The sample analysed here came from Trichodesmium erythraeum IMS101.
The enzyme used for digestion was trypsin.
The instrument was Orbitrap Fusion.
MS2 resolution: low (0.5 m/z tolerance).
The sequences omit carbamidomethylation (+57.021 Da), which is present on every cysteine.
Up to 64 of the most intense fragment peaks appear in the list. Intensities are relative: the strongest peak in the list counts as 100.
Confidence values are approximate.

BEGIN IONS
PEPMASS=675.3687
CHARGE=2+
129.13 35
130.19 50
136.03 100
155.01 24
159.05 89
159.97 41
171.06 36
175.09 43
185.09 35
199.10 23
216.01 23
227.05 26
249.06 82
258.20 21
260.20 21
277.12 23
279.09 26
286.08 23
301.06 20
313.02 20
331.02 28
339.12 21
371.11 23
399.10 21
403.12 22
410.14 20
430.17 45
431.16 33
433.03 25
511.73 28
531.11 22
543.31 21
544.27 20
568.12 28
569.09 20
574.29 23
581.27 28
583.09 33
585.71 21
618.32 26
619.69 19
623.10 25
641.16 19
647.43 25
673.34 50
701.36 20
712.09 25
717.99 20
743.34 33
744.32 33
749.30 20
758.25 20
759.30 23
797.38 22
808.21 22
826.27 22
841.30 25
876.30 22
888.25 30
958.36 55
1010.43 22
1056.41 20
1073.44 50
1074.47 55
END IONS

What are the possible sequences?
LYDSQAELGLLK, 99%

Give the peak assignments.
129.13 -> y1-H2O; 136.03 -> imm(Y); 249.06 -> a2; 260.20 -> y2; 277.12 -> b2; 430.17 -> y4; 543.31 -> y5; 743.34 -> y7; 958.36 -> y9; 1056.41 -> y10-NH3; 1073.44 -> y10